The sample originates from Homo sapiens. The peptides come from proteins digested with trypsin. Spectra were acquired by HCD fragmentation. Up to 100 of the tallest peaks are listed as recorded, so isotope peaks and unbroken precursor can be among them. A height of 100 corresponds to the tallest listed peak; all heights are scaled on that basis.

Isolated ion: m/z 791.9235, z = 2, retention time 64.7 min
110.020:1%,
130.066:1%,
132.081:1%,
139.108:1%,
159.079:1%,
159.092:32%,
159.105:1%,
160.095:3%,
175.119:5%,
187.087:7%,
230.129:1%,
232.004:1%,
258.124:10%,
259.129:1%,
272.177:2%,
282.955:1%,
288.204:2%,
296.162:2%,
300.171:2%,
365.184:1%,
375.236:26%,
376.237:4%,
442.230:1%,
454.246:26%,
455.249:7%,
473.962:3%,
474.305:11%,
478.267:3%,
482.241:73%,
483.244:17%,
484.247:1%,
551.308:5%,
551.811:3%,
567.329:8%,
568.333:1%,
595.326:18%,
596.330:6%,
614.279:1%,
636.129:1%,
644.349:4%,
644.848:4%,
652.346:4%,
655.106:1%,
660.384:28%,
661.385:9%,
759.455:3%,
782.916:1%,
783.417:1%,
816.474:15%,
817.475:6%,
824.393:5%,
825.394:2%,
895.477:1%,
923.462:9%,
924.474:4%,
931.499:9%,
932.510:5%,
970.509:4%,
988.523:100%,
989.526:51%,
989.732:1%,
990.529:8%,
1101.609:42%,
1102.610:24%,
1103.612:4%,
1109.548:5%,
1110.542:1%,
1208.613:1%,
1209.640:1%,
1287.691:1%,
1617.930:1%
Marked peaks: Imm-W 159.092, Imm-W+i 160.095, y1 175.119, internal AW-CO 230.129, internal AW 258.124, internal AW+i 259.129, internal WI-CO 272.177, y2 288.204, b3 296.162, internal WI 300.171, y3 375.236, y3+i 376.237, a4 454.246, a4+i 455.249, y4 474.305, b4 482.241, b4+i 483.244, b4+2i 484.247, y10²⁺ 551.308, y10²⁺+i 551.811, a5 567.329, a5+i 568.333, b5 595.326, b5+i 596.330, y11²⁺ 644.349, y11²⁺+i 644.848, b6 652.346, y5 660.384, y5+i 661.385, y6 759.455, precursor-H2O²⁺ 782.916, precursor-NH3²⁺ 783.417, y7 816.474, y7+i 817.475, b8 824.393, b8+i 825.394, b9 923.462, b9+i 924.474, y8 931.499, y8+i 932.510, y9-H2O 970.509, y9 988.523, y9+i 989.526, y9+2i 990.529, y10 1101.609, y10+i 1102.610, y10+2i 1103.612, b10 1109.548, b11 1208.613, y11 1287.691
Candidates, best first:
- (pyro)-QLAWIGDGVWVSIR - high, 99%
PTMs: cyclisation to pyroglutamate on the N-terminus | Formula: C75H111N19O19 | Monoisotopic mass: 1581.8304 Da | Intensity explained: 96% | Protein: C-Jun-amino-terminal kinase-interacting protein 3 (MAPK8IP3, Q9UPT6) | Protein positions: 1093-1106 | Precursor neutral mass: 1581.832 Da | Residues the ladder does not order: Q1-A3